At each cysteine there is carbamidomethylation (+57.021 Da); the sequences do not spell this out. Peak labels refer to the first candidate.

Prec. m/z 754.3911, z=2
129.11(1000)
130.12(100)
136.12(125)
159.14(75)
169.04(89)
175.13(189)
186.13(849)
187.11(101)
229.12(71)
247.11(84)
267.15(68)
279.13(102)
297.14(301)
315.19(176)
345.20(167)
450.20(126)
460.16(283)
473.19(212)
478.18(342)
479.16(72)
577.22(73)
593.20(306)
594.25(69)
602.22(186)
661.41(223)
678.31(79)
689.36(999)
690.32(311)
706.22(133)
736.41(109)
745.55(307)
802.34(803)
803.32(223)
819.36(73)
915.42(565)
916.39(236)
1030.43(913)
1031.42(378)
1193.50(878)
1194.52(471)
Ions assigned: y1+ +R = 175.13, y4+ +QGL = 473.19, y5+ +E = 602.22, y6+ +S = 689.36, y7+ +L = 802.34, y8+ +L = 915.42, y9+ +D = 1030.43, y10+ +Y = 1193.50, y11++ +K = 661.41, b3+ +[Acetyl]-SGK = 315.19, b4+ +Y = 478.18, b5+ +D = 593.20, b6+ +L = 706.22, b7+ +L = 819.36, b2-H2O+ = 169.04, b3-H2O+ = 297.14, b4-H2O+ = 460.16, a2+ = 159.14, a4+ = 450.20, a6+ = 678.31, y3+ or y6++ = 345.20, parent-H2O++ = 745.55, immonium Y = 136.12, b4+ isotope = 479.16, b5+ isotope = 594.25, y6+ isotope = 690.32, y7+ isotope = 803.32, y8+ isotope = 916.39, y9+ isotope = 1031.42, y10+ isotope = 1194.52
Best candidate: [Acetyl]-SGKYDLLSEQGLR
Estimated probability: 99%
Mods: acetylation on the N-terminus
Chemical formula: C65H106N18O23
Monoisotopic mass: 1506.7678 Da
Bonds covered: 9 of 12
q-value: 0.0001
Species: Drosophila melanogaster
Observed mass: 1506.768 Da
Order not fixed by the main ion series: S1-G2, Q10-L12

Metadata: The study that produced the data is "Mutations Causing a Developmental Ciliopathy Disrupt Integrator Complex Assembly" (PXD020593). Species in the dataset: Drosophila melanogaster and Homo sapiens. The sample: strain: S2. Cleaved with trypsin. The mass spectrometer was Orbitrap Fusion. Low-resolution MS/MS; allow 0.5 m/z on fragment masses.